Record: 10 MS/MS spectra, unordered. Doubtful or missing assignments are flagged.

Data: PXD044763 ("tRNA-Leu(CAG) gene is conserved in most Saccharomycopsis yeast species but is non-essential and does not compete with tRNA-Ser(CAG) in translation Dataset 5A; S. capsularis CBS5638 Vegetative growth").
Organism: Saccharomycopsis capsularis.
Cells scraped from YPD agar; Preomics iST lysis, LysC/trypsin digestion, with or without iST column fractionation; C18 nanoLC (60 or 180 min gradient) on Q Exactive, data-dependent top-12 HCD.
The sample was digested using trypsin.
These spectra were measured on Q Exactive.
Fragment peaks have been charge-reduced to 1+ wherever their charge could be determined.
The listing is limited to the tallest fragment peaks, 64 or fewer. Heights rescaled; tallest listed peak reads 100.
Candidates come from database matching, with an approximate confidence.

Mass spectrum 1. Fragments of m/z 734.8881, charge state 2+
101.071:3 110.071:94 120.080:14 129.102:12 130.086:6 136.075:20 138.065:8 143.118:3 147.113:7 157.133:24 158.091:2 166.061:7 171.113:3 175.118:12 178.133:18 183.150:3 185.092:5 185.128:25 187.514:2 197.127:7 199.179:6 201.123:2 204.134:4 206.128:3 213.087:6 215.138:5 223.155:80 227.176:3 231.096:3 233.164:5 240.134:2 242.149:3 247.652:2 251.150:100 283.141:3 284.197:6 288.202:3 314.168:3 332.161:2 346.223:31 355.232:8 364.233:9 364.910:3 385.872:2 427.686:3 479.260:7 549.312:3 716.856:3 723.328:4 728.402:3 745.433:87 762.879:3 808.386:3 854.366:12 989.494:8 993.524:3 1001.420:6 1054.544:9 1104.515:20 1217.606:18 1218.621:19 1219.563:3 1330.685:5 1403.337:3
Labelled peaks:
* 175.118 = y1 +R
* 549.312 = y4 +LFN
* 745.433 = y6 +PV
* 989.494 = y8 +ED
* 1217.606 = y10 +ID
* 1330.685 = y11 +L
* 251.150 = b2 +HL
* 364.233 = b3 +I
* 479.260 = b4 +D
* 723.328 = b6 +ED
* 158.091 = y1-NH3
* 728.402 = y6-NH3
* 346.223 = b3-H2O
* 223.155 = a2
* 185.092 = internal-DP-CO
* 197.127 = internal-PV
* 199.179 = internal-LI-CO
* 213.087 = internal-DP
* 227.176 = internal-LI
* 110.071 = immonium H
* 120.080 = immonium F
Top candidate: HLIDEDPVLFNR via the M+1 peak
ID confidence: firm
Molecular formula: C66H102N18O20 | Protein: DNA-directed RNA polymerase subunit (I7AW10) | Measured neutral mass: 1467.762 Da (M+1 peak)

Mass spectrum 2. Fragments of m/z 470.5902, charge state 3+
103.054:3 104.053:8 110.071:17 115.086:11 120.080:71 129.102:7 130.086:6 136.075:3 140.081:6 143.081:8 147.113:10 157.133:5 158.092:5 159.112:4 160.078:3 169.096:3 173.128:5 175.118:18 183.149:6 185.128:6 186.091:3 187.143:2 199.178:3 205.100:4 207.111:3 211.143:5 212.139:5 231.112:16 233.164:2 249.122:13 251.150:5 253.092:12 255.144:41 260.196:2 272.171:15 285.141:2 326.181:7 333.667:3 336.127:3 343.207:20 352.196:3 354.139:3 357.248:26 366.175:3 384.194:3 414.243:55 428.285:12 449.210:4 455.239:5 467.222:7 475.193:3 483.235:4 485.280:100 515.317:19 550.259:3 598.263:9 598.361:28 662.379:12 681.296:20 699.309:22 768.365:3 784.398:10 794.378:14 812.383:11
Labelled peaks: nothing assigned
Top candidate: unknown
Measured neutral mass: 1408.749 Da

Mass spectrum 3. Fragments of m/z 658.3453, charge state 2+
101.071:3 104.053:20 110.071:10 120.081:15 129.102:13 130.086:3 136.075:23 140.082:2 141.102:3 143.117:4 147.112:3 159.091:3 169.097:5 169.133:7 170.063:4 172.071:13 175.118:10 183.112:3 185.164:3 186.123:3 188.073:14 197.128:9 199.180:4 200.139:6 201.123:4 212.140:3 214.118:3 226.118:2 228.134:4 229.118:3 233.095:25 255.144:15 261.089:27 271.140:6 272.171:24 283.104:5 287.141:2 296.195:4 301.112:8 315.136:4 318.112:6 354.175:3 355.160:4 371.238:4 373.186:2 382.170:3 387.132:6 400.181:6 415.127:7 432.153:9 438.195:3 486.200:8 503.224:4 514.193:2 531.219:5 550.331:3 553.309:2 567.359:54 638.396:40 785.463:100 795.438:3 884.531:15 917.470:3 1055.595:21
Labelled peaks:
* 175.118 = y1 +R
* 272.171 = y2 +P
* 371.238 = y3 +V
* 567.359 = y5 +PV
* 638.396 = y6 +A
* 785.463 = y7 +F
* 884.531 = y8 +V
* 1055.595 = y10 +GN
* 261.089 = b2 +ME
* 318.112 = b3 +G
* 432.153 = b4 +N
* 531.219 = b5 +V
* 255.144 = y2-NH3
* 550.331 = y5-NH3
* 415.127 = b4-NH3
* 514.193 = b5-NH3
* 233.095 = a2
* 503.224 = a5
* 141.102 = internal-AP-CO
* 169.097 = internal-AP
* 169.133 = internal-PV-CO
* 172.071 = internal-GN
* 186.123 = internal-NV-CO
* 197.128 = internal-PV
* 214.118 = internal-NV
* 271.140 = internal-GNV
* 283.104 = internal-EGN-H2O
* 296.195 = internal-PVV
* 301.112 = internal-EGN
* 400.181 = internal-EGNV
* 104.053 = immonium M
* 120.081 = immonium F
Top candidate: MEGNVFAPVVPR
ID confidence: firm
Molecular formula: C59H94N16O16S | Protein: non-chaperonin molecular chaperone ATPase (DASC09_016830, A0AAV5QHV0) | Measured neutral mass: 1314.676 Da | Termini: one end was not made by the enzyme

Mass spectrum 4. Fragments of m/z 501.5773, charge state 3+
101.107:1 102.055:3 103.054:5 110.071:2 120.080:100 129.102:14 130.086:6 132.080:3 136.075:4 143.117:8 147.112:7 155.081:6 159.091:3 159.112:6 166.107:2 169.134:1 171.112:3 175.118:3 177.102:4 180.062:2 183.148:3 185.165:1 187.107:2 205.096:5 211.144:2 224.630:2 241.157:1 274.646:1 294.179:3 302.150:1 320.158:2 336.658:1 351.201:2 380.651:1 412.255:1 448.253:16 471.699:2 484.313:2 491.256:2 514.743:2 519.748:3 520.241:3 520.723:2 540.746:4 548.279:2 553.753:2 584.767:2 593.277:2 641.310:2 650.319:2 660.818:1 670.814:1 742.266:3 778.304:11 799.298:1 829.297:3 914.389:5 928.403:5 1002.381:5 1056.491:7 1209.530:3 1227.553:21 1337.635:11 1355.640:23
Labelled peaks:
* 147.112 = y1 +K
* 294.179 = y2 +F
* 351.201 = y3 +G
* 448.253 = y4 +P
* 224.630 = y4++
* 1056.491 = y10
* 593.277 = y11++ +E
* 1355.640 = y13 +GL
* 205.096 = b2 +FG
* 742.266 = b7
* 829.297 = b8 +S
* 1209.530 = b12
* 129.102 = y1-H2O
* 130.086 = y1-NH3
* 519.748 = y10-H2O++
* 520.241 = y10-NH3++
* 584.767 = y11-NH3++
* 641.310 = y12-NH3++
* 1337.635 = y13-H2O
* 177.102 = a2
* 143.117 = internal-GL-CO
* 155.081 = internal-PG
* 171.112 = internal-GL
* 183.148 = internal-IP-CO
* 211.144 = internal-IP
* 302.150 = internal-PGF
* 101.107 = immonium K
* 102.055 = immonium E
* 120.080 = immonium F
Top candidate: FGLEGAESLIPGFK + a calcium ion in place of two protons (+37.947 Da) (site open)
ID confidence: good
Protein: 2-oxoglutarate dehydrogenase, mitochondrial (DASC09_060480, A0AAV5QVJ2) | Measured neutral mass: 1501.710 Da

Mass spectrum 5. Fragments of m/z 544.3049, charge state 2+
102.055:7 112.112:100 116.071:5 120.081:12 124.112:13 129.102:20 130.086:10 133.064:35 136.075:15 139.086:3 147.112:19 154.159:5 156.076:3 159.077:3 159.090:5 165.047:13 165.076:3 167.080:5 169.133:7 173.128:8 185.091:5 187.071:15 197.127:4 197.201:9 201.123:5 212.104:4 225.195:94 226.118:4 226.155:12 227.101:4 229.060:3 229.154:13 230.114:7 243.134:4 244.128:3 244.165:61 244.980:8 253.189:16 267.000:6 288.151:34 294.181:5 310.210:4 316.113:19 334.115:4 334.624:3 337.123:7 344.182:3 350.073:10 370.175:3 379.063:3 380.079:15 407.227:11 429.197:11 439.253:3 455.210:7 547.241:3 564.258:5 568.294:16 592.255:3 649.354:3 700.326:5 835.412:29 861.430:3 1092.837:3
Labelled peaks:
* 147.112 = y1 +K
* 244.165 = y2 +P
* 407.227 = y3 +Y
* 649.354 = y5 +EL
* 835.412 = y7 +GE
* 253.189 = b2 +(+26)-LL
* 310.210 = b3 +G
* 439.253 = b4 +E
* 568.294 = b5 +E
* 129.102 = y1-H2O
* 130.086 = y1-NH3
* 226.155 = y2-H2O
* 112.112 = a1
* 225.195 = a2
* 159.077 = internal-GE-CO
* 187.071 = internal-GE
* 243.134 = internal-EL
* 316.113 = internal-GEE
* 429.197 = internal-LGEE
* 102.055 = immonium E
* 136.075 = immonium Y
Top candidate: (+26)-LLGEELYPK
ID confidence: good
Protein: Polyadenylate-binding protein (DASC09_002680, A0AAV5QDP0) | Measured neutral mass: 1086.595 Da

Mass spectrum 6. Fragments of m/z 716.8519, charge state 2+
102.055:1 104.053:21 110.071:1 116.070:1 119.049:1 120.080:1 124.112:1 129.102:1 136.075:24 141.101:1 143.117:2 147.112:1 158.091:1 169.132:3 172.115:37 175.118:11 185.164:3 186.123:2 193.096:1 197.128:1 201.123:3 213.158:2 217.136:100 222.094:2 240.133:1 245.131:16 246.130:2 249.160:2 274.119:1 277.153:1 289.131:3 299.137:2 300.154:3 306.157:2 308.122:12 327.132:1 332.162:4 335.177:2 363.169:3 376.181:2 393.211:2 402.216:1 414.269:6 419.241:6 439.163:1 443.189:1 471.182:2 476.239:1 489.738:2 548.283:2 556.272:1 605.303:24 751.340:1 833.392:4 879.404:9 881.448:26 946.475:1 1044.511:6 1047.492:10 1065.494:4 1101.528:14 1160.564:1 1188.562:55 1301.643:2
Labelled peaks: nothing assigned
Top candidate: unassigned
Measured neutral mass: 1431.689 Da

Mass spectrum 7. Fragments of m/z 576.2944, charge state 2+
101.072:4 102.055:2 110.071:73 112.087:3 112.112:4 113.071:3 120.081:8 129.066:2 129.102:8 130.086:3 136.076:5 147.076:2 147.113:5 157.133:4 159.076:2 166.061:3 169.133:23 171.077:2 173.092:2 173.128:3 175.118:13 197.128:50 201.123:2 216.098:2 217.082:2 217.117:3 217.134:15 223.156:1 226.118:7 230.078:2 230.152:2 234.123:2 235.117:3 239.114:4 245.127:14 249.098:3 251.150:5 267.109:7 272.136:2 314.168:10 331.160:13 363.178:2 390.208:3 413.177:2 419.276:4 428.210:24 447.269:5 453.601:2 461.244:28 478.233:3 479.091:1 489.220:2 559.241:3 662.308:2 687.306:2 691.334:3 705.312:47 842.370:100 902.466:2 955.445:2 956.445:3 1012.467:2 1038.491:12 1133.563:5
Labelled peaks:
* 175.118 = y1 +R
* 390.208 = y3 +TN
* 461.244 = y4 +A
* 705.312 = y6 +ED
* 842.370 = y7 +H
* 955.445 = y8 +I
* 478.233 = y8++
* 1012.467 = y9 +G
* 197.128 = b2 +(+26)-LG
* 447.269 = b4 +IH
* 691.334 = b6 +ED
* 272.136 = y2-NH3
* 559.241 = y5-NH3
* 687.306 = y6-H2O
* 413.177 = y7-NH3++
* 112.112 = a1
* 169.133 = a2
* 419.276 = a4
* 173.092 = internal-AT
* 216.098 = internal-TN
* 223.156 = internal-IH-CO
* 239.114 = internal-HE-CO
* 249.098 = internal-HE-H2O
* 251.150 = internal-IH
* 267.109 = internal-HE
* 102.055 = immonium E
* 110.071 = immonium H
* 112.087 = immonium R-NH3
Top candidate: (+26)-LGIHEDATNR
ID confidence: fair
Measured neutral mass: 1150.574 Da

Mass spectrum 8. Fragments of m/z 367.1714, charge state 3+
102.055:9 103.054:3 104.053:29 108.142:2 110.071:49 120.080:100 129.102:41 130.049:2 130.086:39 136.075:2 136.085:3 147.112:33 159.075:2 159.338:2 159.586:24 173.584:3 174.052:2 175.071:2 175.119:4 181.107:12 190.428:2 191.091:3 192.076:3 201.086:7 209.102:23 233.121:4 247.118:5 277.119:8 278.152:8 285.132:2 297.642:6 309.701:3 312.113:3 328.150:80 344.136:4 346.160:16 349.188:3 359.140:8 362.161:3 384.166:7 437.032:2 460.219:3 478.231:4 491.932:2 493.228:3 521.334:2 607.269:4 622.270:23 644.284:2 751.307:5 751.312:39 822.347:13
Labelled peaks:
* 147.112 = y1 +K
* 278.152 = y2 +M
* 349.188 = y3 +A
* 478.231 = y4 +E
* 607.269 = y5 +E
* 209.102 = b2 +HA
* 346.160 = b3 +H
* 173.584 = b3++
* 493.228 = b4 +F
* 247.118 = b4++
* 622.270 = b5 +E
* 751.312 = b6 +E
* 822.347 = b7 +A
* 129.102 = y1-H2O
* 130.086 = y1-NH3
* 460.219 = y4-H2O
* 191.091 = b2-H2O
* 328.150 = b3-H2O
* 181.107 = a2
* 201.086 = internal-EA
* 277.119 = internal-FE
* 285.132 = internal-HF
* 102.055 = immonium E
* 104.053 = immonium M
* 110.071 = immonium H
* 120.080 = immonium F
Top candidate: HAHFEEAMK
ID confidence: firm
Molecular formula: C48H70N14O14S | Protein: AAA family ATPase (DASC09_051780, A0AAV5QSQ0) | Measured neutral mass: 1098.492 Da | Termini: one end was not made by the enzyme

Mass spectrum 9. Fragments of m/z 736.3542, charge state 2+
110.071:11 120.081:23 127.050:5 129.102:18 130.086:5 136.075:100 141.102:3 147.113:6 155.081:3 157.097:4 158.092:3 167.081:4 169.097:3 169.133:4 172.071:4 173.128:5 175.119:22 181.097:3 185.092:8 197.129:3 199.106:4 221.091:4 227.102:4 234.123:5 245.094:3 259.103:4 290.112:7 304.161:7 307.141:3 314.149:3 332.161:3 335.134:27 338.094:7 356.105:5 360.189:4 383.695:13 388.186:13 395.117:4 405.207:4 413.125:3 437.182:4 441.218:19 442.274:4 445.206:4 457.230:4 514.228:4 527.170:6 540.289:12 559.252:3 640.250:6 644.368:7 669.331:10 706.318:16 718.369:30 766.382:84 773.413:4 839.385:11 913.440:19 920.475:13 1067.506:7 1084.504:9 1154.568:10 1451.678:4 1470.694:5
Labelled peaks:
* 175.119 = y1 +R
* 442.274 = y4 +PIG
* 644.368 = y6 +TT
* 773.413 = y7 +E
* 920.475 = y8 +F
* 1154.568 = y10 +SF
* 169.097 = b2 +AP
* 158.092 = y1-NH3
* 141.102 = a2
* 120.081 = immonium F
Top candidate: APM(ox)SFFETTPIGR via the M+2 peak
ID confidence: fair
Measured neutral mass: 1470.694 Da (M+2 peak)

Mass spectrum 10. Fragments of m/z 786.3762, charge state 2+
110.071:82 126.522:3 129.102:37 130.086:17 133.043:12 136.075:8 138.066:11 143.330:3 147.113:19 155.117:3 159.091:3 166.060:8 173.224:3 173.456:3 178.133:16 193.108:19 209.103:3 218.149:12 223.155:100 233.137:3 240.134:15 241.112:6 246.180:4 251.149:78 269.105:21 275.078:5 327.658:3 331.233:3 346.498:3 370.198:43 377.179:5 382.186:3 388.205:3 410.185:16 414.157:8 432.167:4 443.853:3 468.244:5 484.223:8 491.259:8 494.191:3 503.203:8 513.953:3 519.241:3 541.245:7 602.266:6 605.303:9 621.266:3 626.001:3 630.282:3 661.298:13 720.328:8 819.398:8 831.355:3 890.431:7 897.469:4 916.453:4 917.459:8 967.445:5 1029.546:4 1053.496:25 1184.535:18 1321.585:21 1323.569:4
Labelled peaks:
* 147.113 = y1 +K
* 218.149 = y2 +A
* 331.233 = y3 +L
* 491.259 = y4 +C(cam)
* 605.303 = y5 +N
* 720.328 = y6 +D
* 819.398 = y7 +V
* 890.431 = y8 +A
* 1053.496 = y9 +Y
* 1184.535 = y10 +M
* 1321.585 = y11 +H
* 661.298 = y11++
* 251.149 = b2 +HI
* 388.205 = b3 +H
* 519.241 = b4 +M
* 377.179 = b6++ +YA
* 967.445 = b8 +VD
* 484.223 = b8++
* 541.245 = b9++ +N
* 621.266 = b10++ +C(cam)
* 129.102 = y1-H2O
* 130.086 = y1-NH3
* 233.137 = b2-H2O
* 370.198 = b3-H2O
* 223.155 = a2
* 241.112 = internal-HM-CO
* 269.105 = internal-HM
* 275.078 = internal-NC(cam)
* 382.186 = internal-IHM
* 432.167 = internal-HMY
* 503.203 = internal-HMYA
* 110.071 = immonium H
* 133.043 = immonium C(cam)
* 136.075 = immonium Y
Top candidate: HIHMYAVDNC(cam)LAK
ID confidence: firm
Molecular formula: C68H106N20O19S2 | Protein: UDP-N-acetylglucosamine diphosphorylase (DASC09_051120, A0AAV5QT81) | Measured neutral mass: 1570.738 Da | Termini: one end was not made by the enzyme